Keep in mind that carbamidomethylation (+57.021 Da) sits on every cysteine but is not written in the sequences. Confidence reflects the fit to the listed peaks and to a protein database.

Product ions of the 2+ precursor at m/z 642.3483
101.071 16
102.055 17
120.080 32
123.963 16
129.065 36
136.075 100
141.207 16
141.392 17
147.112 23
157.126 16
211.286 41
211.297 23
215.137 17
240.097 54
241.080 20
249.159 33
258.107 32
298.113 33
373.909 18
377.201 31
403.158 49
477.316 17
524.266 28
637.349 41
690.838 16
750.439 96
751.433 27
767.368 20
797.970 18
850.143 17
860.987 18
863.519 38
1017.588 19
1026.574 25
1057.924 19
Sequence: EQYIILFTEK
Match confidence: secure
PTMs: none
Calculated monoisotopic mass: 1282.6809 Da
Mass error: +0.9 ppm
Matched intensity: 58%
Backbone bonds with an ion: 7 of 9
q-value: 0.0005
Observed mass: 1282.682 Da
Order taken from the database: E1-Q2, T8-E9
Matched peaks: 101.071 Q immonium | 102.055 a1+ | 120.080 F immonium | 136.075 Y immonium | 147.112 y1+ | 240.097 b2-H2O+ | 241.080 b2-NH3+ | 258.107 b2+ | 377.201 y3+ | 403.158 b3-H2O+ | 524.266 y4+ | 637.349 y5+ | 750.439 y6+ | 863.519 y7+ | 1026.574 y8+

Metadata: Sample origin: Actinia fragacea. Cleavage enzyme: trypsin. The instrument was Q Exactive HF.